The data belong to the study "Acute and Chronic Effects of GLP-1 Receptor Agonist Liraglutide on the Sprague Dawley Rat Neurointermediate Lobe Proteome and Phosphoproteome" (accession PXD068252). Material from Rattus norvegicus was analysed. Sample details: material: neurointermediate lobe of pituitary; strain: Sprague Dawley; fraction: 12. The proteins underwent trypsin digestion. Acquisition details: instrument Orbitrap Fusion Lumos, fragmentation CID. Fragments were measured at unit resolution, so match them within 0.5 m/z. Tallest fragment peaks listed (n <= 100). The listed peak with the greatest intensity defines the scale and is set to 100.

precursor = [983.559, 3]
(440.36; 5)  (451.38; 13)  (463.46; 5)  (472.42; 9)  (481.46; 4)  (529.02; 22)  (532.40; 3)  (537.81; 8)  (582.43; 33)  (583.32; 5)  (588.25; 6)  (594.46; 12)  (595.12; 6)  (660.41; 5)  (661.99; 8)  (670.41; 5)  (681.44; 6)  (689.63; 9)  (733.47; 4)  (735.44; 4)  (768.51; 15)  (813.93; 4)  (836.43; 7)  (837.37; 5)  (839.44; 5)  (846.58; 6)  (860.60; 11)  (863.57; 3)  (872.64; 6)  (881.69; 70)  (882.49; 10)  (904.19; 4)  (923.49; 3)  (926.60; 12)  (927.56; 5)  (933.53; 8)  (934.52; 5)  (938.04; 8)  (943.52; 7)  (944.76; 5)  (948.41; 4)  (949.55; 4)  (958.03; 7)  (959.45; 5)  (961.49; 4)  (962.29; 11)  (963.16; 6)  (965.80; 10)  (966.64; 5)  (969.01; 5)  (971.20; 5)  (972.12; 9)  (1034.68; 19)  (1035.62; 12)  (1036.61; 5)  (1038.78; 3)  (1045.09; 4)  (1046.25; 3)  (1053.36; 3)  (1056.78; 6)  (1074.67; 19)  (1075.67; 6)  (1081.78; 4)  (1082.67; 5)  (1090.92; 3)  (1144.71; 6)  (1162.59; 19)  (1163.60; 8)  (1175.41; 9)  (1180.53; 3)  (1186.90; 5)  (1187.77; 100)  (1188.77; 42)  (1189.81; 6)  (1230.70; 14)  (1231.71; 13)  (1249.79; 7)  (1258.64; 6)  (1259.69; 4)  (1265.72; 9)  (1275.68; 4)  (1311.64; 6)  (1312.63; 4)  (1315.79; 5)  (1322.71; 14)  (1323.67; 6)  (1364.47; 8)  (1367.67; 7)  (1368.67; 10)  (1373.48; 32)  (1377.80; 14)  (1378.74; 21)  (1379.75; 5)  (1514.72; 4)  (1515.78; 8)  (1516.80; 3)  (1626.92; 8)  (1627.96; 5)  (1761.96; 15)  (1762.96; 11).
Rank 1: (+304.21)-QVQTVTLIPGDGIGPEISASVMK(+304.21)
Probability correct: 0.99
Next best: n/a
Chemical formula: C118[13C]14H224N28[15N]4O40S | Calculated mass: 2947.6549 Da | Share of listed intensity explained: 48% | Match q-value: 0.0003 | Source protein: Isocitrate dehydrogenase [NAD] subunit, mitochondrial (Idh3a, A6J4M0) | Protein positions: 38-60 | Measured neutral mass: 2947.655 Da | Residues the ladder does not order: Q1-V2, T4-V5, T6-L7, P9-I13, P15-I17
Fragment ions:
* 451.38 = y1
* 532.40 = b2
* 582.43 = y2
* 583.32 = y2 13C
* 594.46 = b8(2+)
* 660.41 = b3
* 661.99 = y10(2+)
* 681.44 = y3
* 733.47 = a4
* 768.51 = y4
* 839.44 = y5
* 860.60 = b5
* 881.69 = y15(2+)
* 926.60 = y6
* 927.56 = y6 13C
* 933.53 = a6
* 938.04 = y16(2+)
* 1045.09 = y18(2+)
* 1074.67 = b7
* 1075.67 = b7 13C
* 1175.41 = b21-H2O(2+)
* 1187.77 = b8
* 1188.77 = b8 13C
* 1265.72 = y9
* 1322.71 = y10
* 1323.67 = y10 13C
* 1626.92 = b13
* 1627.96 = b13 13C
* 1761.96 = y15
* 1762.96 = y15 13C